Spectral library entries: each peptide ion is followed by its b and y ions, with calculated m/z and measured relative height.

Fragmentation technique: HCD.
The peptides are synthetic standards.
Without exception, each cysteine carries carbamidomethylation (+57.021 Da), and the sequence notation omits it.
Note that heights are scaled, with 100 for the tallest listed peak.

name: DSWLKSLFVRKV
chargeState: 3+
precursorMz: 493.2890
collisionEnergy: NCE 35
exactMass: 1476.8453
moz: [118.086, 203.066, 246.181, 251.179, 324.713, 381.255, 389.146, 402.282, 424.771, 488.819, 501.351, 502.230, 545.361, 638.400, 648.419, 680.890, 681.916, 717.357, 761.503, 848.535, 976.630, 1089.714]
i: [9, 27, 8, 4, 26, 4, 20, 33, 17, 79, 81, 12, 75, 56, 100, 7, 14, 19, 29, 96, 23, 5]
assignment: ["y1", "b2", "y2", "y4^2", "y5^2", "y6^2", "b3", "y3", "y7^2", "y8^2", "y4", "b4", "y9^2", "y10^2", "y5", "b11^2", "y11^2", "b6", "y6", "y7", "y8", "y9"]

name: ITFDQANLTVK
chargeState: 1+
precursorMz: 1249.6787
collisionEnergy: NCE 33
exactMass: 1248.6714
moz: [147.113, 215.139, 246.181, 347.229, 460.313, 477.234, 574.356, 605.293, 645.393, 676.330, 773.452, 790.373, 888.479, 903.457, 1004.505, 1035.547, 1103.573, 1136.595]
i: [12, 28, 18, 38, 52, 35, 100, 33, 63, 59, 43, 86, 21, 68, 18, 21, 8, 12]
assignment: ["y1", "b2", "y2", "y3", "y4", "b4", "y5", "b5", "y6", "b6", "y7", "b7", "y8", "b8", "b9", "y9", "b10", "y10"]

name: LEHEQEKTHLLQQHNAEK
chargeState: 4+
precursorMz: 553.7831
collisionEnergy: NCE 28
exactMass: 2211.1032
moz: [147.113, 243.134, 380.193, 440.234, 461.235, 540.793, 566.773, 584.632, 609.323, 611.646, 622.647, 623.315, 646.326, 657.333, 659.847, 679.857, 689.340, 700.347, 726.353, 743.886, 766.337, 807.915]
i: [17, 17, 11, 11, 17, 11, 17, 11, 22, 17, 11, 17, 17, 100, 11, 11, 39, 22, 6, 11, 11, 6]
assignment: ["y1", "b2", "b3", "y11^3", "y4", "y9^2", "b9^2", "b14^3", "y10^2", "y15^3", "b15^3", "b10^2", "b16^3", "y16^3", "y11^2", "b11^2", "b17^3", "y17^3", "y6", "b12^2", "b6", "b13^2"]

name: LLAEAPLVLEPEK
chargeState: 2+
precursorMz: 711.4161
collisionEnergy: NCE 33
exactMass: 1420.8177
moz: [147.113, 227.175, 276.155, 298.213, 373.208, 427.255, 462.774, 498.292, 502.251, 615.335, 714.403, 807.497, 827.487, 924.540, 995.577, 1124.620, 1195.657, 1308.741]
i: [6, 84, 3, 28, 60, 14, 22, 9, 20, 24, 16, 2, 8, 100, 35, 21, 68, 4]
assignment: ["y1", "b2", "y2", "b3", "y3", "b4", "y8^2", "b5", "y4", "y5", "y6", "b8", "y7", "y8", "y9", "y10", "y11", "y12"]

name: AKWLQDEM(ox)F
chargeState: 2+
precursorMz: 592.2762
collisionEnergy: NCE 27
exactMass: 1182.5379
moz: [166.086, 200.139, 313.122, 371.698, 386.219, 436.219, 442.164, 499.303, 509.737, 557.191, 627.361, 685.250, 742.388, 798.334, 871.431, 984.413, 1018.466, 1112.508]
i: [85, 83, 100, 3, 44, 21, 14, 79, 17, 28, 50, 44, 33, 11, 63, 27, 41, 2]
assignment: ["y1", "b2", "y2", "b6^2", "b3", "b7^2", "y3", "b4", "b8^2", "y4", "b5", "y5", "b6", "y6", "b7", "y7", "b8", "y8"]

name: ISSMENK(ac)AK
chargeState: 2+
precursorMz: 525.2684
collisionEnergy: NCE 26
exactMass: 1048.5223
moz: [147.113, 201.123, 218.150, 288.155, 381.694, 388.255, 425.210, 468.726, 502.298, 631.341, 762.381, 832.387, 849.413, 936.445]
i: [4, 40, 4, 4, 4, 3, 12, 8, 12, 30, 22, 3, 100, 87]
assignment: ["y1", "b2", "y2", "b3", "y6^2", "y3", "y7^2", "y8^2", "y4", "y5", "y6", "b7", "y7", "y8"]

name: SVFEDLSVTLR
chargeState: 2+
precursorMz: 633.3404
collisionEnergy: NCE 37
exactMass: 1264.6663
moz: [175.119, 187.108, 288.203, 334.176, 389.251, 463.219, 488.319, 575.351, 578.246, 688.435, 803.462, 932.505, 1079.573]
i: [22, 37, 5, 6, 18, 2, 18, 61, 2, 71, 100, 72, 91]
assignment: ["y1", "b2", "y2", "b3", "y3", "b4", "y4", "y5", "b5", "y6", "y7", "y8", "y9"]

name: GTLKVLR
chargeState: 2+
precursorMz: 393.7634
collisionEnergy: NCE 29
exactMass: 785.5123
moz: [159.076, 175.119, 258.187, 272.160, 288.203, 314.729, 387.271, 400.255, 499.324, 515.366, 628.450]
i: [17, 21, 9, 2, 17, 26, 52, 2, 3, 100, 45]
assignment: ["b2", "y1", "y4^2", "b3", "y2", "y5^2", "y3", "b4", "b5", "y4", "y5"]

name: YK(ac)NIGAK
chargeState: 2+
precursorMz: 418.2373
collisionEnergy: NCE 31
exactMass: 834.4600
moz: [147.113, 218.150, 275.171, 334.176, 388.255, 448.219, 502.298, 672.404]
i: [49, 14, 56, 37, 30, 16, 94, 100]
assignment: ["y1", "y2", "y3", "b2", "y4", "b3", "y5", "y6"]

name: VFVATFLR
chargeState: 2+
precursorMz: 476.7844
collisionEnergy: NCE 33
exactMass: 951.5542
moz: [175.119, 247.144, 288.203, 346.213, 435.271, 536.319, 607.356, 706.425, 853.493]
i: [11, 39, 3, 4, 5, 17, 62, 100, 22]
assignment: ["y1", "b2", "y2", "b3", "y3", "y4", "y5", "y6", "y7"]

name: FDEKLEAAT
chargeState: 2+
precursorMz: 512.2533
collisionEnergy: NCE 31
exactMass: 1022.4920
moz: [120.066, 191.103, 263.103, 392.145, 417.206, 520.240, 632.361, 633.324, 761.404, 762.367, 833.404, 876.431, 904.441]
i: [100, 17, 25, 10, 5, 10, 5, 14, 8, 24, 39, 14, 13]
assignment: ["y1", "y2", "b2", "b3", "b7^2", "b4", "y6", "b5", "y7", "b6", "b7", "y8", "b8"]

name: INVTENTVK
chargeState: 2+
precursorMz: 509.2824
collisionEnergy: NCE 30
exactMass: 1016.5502
moz: [147.113, 228.134, 246.181, 327.203, 347.229, 395.719, 428.250, 461.272, 590.314, 691.362, 790.430, 904.473]
i: [12, 95, 7, 9, 7, 1, 1, 14, 32, 100, 94, 62]
assignment: ["y1", "b2", "y2", "b3", "y3", "y7^2", "b4", "y4", "y5", "y6", "y7", "y8"]

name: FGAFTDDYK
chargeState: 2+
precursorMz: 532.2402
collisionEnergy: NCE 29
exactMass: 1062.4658
moz: [147.113, 205.097, 276.134, 310.176, 394.677, 425.203, 540.230, 641.278, 754.304, 788.346, 859.383, 916.405]
i: [5, 70, 32, 29, 4, 8, 10, 45, 1, 59, 53, 100]
assignment: ["y1", "b2", "b3", "y2", "y6^2", "y3", "y4", "y5", "b7", "y6", "y7", "y8"]